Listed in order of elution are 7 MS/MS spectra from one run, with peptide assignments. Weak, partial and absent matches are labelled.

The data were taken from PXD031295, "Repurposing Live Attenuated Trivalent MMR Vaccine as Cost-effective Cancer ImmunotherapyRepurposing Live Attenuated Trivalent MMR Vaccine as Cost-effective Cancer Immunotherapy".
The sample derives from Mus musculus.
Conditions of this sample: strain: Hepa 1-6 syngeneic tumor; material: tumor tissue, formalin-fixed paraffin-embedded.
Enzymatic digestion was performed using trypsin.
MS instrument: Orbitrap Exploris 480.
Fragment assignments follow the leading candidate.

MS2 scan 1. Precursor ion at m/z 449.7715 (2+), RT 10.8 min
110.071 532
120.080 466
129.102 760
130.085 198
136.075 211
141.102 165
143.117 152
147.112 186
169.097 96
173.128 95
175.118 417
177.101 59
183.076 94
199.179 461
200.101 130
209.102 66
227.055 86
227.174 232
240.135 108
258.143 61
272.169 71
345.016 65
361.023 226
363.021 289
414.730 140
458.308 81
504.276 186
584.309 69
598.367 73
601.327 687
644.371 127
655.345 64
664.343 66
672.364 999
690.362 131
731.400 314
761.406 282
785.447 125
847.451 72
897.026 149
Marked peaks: y1+ (175.12) | y2+ (272.17) | y5+ (601.33) | y6+ (672.36) | y7+ (785.45) | b2+ (227.17) | a2+ (199.18)
Suggested sequence: LLAESLPR
Confidence: probable
Mass error: +0.1 ppm | Intensity explained: 34% | Precursor neutral mass: 897.528 Da | Residues the ladder does not order: E4-L6

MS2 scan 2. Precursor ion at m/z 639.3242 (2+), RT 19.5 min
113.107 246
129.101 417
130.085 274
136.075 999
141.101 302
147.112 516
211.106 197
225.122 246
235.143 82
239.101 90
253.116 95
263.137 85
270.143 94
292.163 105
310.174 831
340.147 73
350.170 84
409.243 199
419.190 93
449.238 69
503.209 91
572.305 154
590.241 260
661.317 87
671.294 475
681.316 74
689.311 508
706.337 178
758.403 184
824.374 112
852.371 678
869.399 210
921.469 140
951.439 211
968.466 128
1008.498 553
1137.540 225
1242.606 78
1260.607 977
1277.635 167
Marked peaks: y1+ (147.11) | b6+ (689.31) | y1-H2O+ (129.10) | y1-NH3+ (130.09) | y5-NH3+ (572.31) | b3-H2O+ (310.17) | b4-H2O+ (409.24) | b6-H2O+ (671.29) | parent+ (1277.64)
Suggested sequence: LVDVM[Oxidation]DVNTQK
Confidence: uncertain
Competing matches: NVLVTEDNVM[Oxidation]K, outside chance
Precursor neutral mass: 1276.634 Da

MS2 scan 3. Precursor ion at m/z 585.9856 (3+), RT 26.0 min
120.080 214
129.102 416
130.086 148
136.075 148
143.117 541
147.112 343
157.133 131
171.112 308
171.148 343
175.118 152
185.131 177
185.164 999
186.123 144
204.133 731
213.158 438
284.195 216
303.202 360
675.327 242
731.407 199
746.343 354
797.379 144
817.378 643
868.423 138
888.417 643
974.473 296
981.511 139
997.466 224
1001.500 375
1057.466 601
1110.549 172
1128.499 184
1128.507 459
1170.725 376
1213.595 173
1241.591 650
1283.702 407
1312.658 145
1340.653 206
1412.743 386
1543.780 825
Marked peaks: y1+ (147.11) | y2+ (204.13) | y3+ (303.20) | y13+ (1283.70) | y14+ (1412.74) | y15+ (1543.78) | b2+ (213.16) | b13+ (1340.65) | y1-H2O+ (129.10) | y1-NH3+ (130.09) | y2-H2O+ (186.12) | a2+ (185.16) | a13+ (1312.66) | int. ALV (284.20)
Suggested sequence: VLMEGVRPSNADALVGK
Confidence: probable
Mass error: +0.0 ppm | Intensity explained: 42% | Precursor neutral mass: 1754.935 Da | Residues the ladder does not order: V1-L2, G5-A13

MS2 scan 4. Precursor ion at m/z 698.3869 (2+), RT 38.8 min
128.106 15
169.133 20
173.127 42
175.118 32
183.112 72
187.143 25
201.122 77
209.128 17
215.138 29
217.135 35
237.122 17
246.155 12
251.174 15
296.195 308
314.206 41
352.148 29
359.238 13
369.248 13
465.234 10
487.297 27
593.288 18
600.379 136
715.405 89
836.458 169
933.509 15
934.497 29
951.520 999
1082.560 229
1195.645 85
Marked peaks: y7+ (951.52) | y8+ (1082.56) | y9+ (1195.65) | b2+ (201.12) | b3+ (314.21) | y7-H2O+ (933.51) | y7-NH3+ (934.50) | b2-H2O+ (183.11) | b3-H2O+ (296.20) | a2+ (173.13)
Suggested sequence: ISIMKERDLYK
Confidence: probable
Mass error: +0.1 ppm | Intensity explained: 72% | Precursor neutral mass: 1394.759 Da | Residues the ladder does not order: I1-S2, K5-K11

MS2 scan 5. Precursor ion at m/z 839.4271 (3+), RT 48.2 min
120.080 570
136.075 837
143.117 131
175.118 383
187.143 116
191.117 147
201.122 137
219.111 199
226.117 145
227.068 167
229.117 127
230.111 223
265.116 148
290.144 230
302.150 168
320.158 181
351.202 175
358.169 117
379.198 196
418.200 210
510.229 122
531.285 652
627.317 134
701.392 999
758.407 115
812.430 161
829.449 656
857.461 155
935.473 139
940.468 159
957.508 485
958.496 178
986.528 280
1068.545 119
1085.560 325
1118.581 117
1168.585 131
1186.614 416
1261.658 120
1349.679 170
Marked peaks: y1+ (175.12) | y2+ (290.14) | y3+ (418.20) | y4+ (531.29) | y6+ (701.39) | y6++ (351.20) | y7+ (829.45) | y8+ (957.51) | y9+ (1085.56) | y10+ (1186.61) | y11+ (1349.68) | b2+ (219.11) | b3+ (320.16) | y7-NH3+ (812.43) | y8-NH3+ (940.47) | y9-NH3+ (1068.55) | y10-H2O+ (1168.59) | b3-H2O+ (302.15) | b7-H2O+ (758.41) | b8-H2O+ (857.46) | b9-H2O+ (986.53) | a2+ (191.12) | int. VE-CO (201.12) | int. VE (229.12) | int. TQ (230.11) | int. YT (265.12) | int. TQQ (358.17) | immonium F (120.08) | immonium Y (136.08)
Suggested sequence: FATLTELVEYYTQQQGILQDR
Confidence: secure
Mass error: +0.0 ppm | Intensity explained: 85% | Precursor neutral mass: 2515.259 Da | Residues the ladder does not order: F1-A2, L4-Y10, G16-I17

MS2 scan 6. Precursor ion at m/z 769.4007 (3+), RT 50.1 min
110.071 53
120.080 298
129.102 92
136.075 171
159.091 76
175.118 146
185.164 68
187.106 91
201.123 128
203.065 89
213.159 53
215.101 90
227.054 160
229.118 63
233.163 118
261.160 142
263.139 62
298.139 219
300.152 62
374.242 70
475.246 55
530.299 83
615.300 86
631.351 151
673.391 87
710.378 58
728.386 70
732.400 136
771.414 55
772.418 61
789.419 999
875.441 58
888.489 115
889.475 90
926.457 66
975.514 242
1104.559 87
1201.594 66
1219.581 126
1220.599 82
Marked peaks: y1+ (175.12) | y4+ (530.30) | y5+ (631.35) | y6+ (732.40) | y7+ (789.42) | y8+ (888.49) | y9+ (975.51) | y10+ (1104.56) | y11+ (1219.58) | b2+ (203.07) | b6+ (615.30) | b7+ (728.39) | b8+ (875.44) | y7-H2O+ (771.41) | y11-H2O+ (1201.59) | b3-H2O+ (298.14) | b7-H2O+ (710.38) | int. LV-CO (185.16) | int. SV (187.11) | int. SL (201.12) | int. LV (213.16) | int. VD (215.10) | int. DL (229.12) | int. IF-CO (233.16) | int. IF (261.16) | int. LAD (300.15) | int. LIF (374.24) | immonium F (120.08)
Suggested sequence: DSLADLIFLVDESVGTTQNLR
Confidence: secure
Mass error: +0.0 ppm | Intensity explained: 79% | Precursor neutral mass: 2305.180 Da | Residues the ladder does not order: D1-S2, L3-L6, L9-V10, Q18-L20

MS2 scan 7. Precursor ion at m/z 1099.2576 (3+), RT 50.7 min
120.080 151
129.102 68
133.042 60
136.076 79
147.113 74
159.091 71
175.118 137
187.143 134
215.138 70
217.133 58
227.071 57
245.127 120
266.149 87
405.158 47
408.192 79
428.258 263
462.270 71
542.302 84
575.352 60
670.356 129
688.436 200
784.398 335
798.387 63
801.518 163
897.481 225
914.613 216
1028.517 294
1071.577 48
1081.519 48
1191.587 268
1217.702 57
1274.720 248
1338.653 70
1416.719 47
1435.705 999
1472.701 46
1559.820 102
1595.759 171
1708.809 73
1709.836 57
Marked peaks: y1+ (175.12) | y4+ (428.26) | y5+ (542.30) | y6+ (670.36) | y7+ (784.40) | y8+ (897.48) | y9+ (1028.52) | y10+ (1191.59) | y11+ (1338.65) | y12+ (1435.71) | y13+ (1595.76) | y13++ (798.39) | y14+ (1708.81) | b2+ (215.14) | b5-H2O+ (462.27) | a2+ (187.14) | int. PF-CO (217.13) | int. PF (245.13) | int. PPA (266.15) | int. C[Carbamidomethyl]PF (405.16) | int. PFY (408.19) | int. PPAPVL (575.35) | immonium F (120.08) | immonium C(cam) (133.04) | immonium Y (136.08)
Suggested sequence: TLPPAPVLLLLSTDGVLC[Carbamidomethyl]PFYMINQNPGVR
Confidence: probable
Mass error: +0.0 ppm | Intensity explained: 73% | Precursor neutral mass: 3294.751 Da | Residues the ladder does not order: T1-L2, P3-V16, P27-V29